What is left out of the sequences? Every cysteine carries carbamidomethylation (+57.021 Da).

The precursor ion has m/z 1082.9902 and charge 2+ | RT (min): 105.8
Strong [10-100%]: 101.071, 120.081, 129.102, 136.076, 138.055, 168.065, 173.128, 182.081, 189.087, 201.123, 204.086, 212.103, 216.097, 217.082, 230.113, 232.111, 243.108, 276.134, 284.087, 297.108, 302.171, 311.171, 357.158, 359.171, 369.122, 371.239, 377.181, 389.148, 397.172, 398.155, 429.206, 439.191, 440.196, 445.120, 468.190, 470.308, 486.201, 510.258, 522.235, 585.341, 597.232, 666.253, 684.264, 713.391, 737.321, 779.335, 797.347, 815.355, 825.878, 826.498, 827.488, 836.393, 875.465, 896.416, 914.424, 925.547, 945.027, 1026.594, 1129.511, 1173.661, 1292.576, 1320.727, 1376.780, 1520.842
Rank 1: EPCVESLVSQYFQTVTDY
Probability correct: 90%
Elemental formula: C96H141N21O34S | Calculated mass: 2163.9671 Da | Precursor error: -0.6 ppm | Backbone bonds with an ion: 8 of 17 | Protein match: Apolipoprotein A-II (APOA2, P02652) | Precursor neutral mass: 2163.966 Da | Cleavage: one end was not made by the enzyme | Order taken from the database: E1-V4, E5-L7, S9-Q10, F12-V15
Ion assignments:
136.076 imm. Y
369.122 b3-H2O
398.155 y3
182.081 y1
597.232 b5-H2O
120.081 imm. F
486.201 b4
359.171 int(FQT-H2O)
468.190 b4-H2O
377.181 int(FQT)
914.424 b8
297.108 y2
896.416 b8-H2O
101.071 imm. Q
684.264 b6-H2O
797.347 b7-H2O
389.148 int(CVE)
815.355 b7
357.158 int(PCV)
1292.576 b11
1129.511 b10
302.171 int(TVT)

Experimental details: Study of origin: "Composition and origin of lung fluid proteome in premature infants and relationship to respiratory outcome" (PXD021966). Species: Homo sapiens. Sample conditions: material: blood plasma; clinical group: intubated premature infant with lung injury. Enzyme used for proteolysis: trypsin. Instrument and fragmentation method: Q Exactive, HCD.